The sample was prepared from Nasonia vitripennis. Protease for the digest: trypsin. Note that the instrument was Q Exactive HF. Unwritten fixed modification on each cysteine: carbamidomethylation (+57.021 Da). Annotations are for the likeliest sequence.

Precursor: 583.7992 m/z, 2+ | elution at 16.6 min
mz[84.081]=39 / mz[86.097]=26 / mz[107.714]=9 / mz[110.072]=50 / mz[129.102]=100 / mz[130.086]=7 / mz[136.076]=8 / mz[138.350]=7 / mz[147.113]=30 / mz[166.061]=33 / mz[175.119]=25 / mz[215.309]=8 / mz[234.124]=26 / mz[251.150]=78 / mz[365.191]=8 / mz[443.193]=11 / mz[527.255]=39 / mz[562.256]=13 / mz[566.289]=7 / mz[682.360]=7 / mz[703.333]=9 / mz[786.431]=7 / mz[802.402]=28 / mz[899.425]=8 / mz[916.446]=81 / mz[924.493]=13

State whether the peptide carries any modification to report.
No, none.

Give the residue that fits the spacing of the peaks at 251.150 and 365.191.
That is a gap of 114.041, so it matches asparagine (N) (residue mass 114.043).

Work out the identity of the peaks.
- 175.119: y1 +R
- 703.333: y6
- 802.402: y7 +V
- 916.446: y8 +N
- 527.255: y9²⁺ +H
- 251.150: b2 +LH
- 365.191: b3 +N
- 899.425: y8-NH3
- 562.256: b5-NH3
- 86.097: immonium L/I
- 110.072: immonium H

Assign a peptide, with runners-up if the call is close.
- LHNVDENVAR (confident)